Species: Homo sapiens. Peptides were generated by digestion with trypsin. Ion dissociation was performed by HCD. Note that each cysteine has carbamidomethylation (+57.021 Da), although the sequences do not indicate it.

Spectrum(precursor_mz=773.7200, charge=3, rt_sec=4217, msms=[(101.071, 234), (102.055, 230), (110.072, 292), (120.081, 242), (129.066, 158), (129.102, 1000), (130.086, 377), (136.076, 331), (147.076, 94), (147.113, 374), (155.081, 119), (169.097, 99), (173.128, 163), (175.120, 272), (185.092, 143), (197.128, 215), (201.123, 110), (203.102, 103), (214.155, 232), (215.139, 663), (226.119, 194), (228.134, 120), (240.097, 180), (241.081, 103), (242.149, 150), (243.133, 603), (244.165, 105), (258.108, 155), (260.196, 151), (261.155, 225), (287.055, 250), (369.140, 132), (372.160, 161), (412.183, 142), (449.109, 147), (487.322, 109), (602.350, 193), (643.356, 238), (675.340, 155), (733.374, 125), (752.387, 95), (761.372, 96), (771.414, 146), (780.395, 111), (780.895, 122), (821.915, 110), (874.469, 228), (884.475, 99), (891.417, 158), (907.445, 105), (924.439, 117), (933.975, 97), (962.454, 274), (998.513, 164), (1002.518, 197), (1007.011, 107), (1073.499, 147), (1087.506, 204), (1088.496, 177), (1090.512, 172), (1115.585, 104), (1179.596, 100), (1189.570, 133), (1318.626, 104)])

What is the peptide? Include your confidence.
#1 LEEQLM[+15.9949]KLEVQATDREENK: 99%

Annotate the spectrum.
[(147.113, "y1"), (261.155, "y2"), (675.340, "y5"), (891.417, "y7"), (962.454, "y8"), (1090.512, "y9"), (1189.570, "y10"), (1318.626, "y11"), (780.395, "y13++"), (243.133, "b2"), (129.102, "y1-H2O"), (130.086, "y1-NH3"), (1073.499, "y9-NH3"), (215.139, "a2"), (752.387, "parent-CH4SO+++"), (101.071, "Q immonium"), (102.055, "E immonium"), (780.895, "y13++ M+1")]

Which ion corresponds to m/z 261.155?
m/z 261.155 = y2; the last 2 residues (NK), charge 1+.

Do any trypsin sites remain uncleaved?
Cleavage was missed after K7 and R15, for a total of 2.

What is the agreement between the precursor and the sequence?
Calculation gives m/z 773.7214, hence an error of -1.8 ppm.

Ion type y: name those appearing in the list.
y1, y2, y5, y7, y8, y9, y10, y11 and y13.